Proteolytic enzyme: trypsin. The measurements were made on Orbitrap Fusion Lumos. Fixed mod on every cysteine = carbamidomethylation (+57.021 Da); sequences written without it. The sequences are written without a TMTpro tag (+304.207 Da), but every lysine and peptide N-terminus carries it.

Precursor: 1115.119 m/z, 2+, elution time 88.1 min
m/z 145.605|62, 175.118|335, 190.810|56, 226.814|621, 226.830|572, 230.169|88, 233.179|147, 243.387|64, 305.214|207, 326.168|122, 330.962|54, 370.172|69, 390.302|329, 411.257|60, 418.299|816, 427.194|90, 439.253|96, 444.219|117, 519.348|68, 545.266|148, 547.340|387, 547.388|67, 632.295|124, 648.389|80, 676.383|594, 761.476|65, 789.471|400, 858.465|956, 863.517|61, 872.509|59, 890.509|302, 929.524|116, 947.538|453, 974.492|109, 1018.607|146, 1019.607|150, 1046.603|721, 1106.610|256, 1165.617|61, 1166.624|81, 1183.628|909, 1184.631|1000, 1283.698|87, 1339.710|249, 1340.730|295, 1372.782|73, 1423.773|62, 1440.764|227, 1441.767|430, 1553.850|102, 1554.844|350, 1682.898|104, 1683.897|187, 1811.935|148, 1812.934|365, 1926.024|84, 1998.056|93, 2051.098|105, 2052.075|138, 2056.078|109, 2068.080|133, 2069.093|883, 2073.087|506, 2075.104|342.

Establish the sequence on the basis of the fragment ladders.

For the precursor at m/z 1115.119 in charge state 2+, the neutral mass is 2228.223 Da.

From the C-terminus, the y series, with water plus one proton (19.018) as its origin:
y1 175.118: +156.100 = R
y 444.219: +269.101 = a stretch that the mass alone does not identify
y 545.266: +101.047 = T
y 632.295: +87.029 = S
y 858.465: +226.170 = maybe L/I + L/I
y 1183.628: +325.163 = a stretch that the mass alone does not identify
y 1339.710: +156.082 = a gap that may be R, or G + V (this step gives no order)
y 1440.764: +101.054 = T
y 1553.850: +113.086 = L/I
y 1682.898: +129.048 = E
y 1811.935: +129.037 = E
Delta (MH+ - last y): 417.30 = L/I with the terminal +304.21

We read the b series from the N-terminus, starting from a proton (1.007):
b1 418.299: +417.292 = L/I with the terminal +304.21
b2 547.340: +129.041 = E
b3 676.383: +129.043 = E
b4 789.471: +113.088 = L/I
b5 890.509: +101.038 = T
b6 947.538: +57.029 = G
b7 1046.603: +99.065 = V

From these steps alone: LEELTGV<325.163><226.170>ST<269.101>R. Read L as L or I.

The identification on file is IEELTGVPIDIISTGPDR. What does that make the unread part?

The gap of 325.163 is PID, calculated 325.164.
The gap of 226.170 is II, calculated 226.168.
The gap of 269.101 is GPD, calculated 269.101.
Peptide mass: 2228.222 Da (calculated).

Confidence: 99%
Ions assigned: 175.118 is y1, 444.219 is y4, 545.266 is y5, 632.295 is y6, 858.465 is y8, 1183.628 is y11, 1339.710 is y13, 1440.764 is y14, 1553.850 is y15, 1682.898 is y16, 1811.935 is y17, 418.299 is b1, 547.340 is b2, 676.383 is b3, 789.471 is b4, 890.509 is b5, 947.538 is b6, 1046.603 is b7, 370.172 is y3-NH3, 427.194 is y4-NH3, 1165.617 is y11-H2O, 872.509 is b5-H2O, 929.524 is b6-H2O, 390.302 is a1, 519.348 is a2, 648.389 is a3, 761.476 is a4, 1018.607 is a7, 1106.610 is p-NH3 2+, 326.168 is int. PID, 439.253 is int. PIDI, 305.214 is cleaved tag, 1019.607 is a7 M+1, 1166.624 is y11-H2O M+1, 1184.631 is y11 M+1, 1683.897 is y16 M+1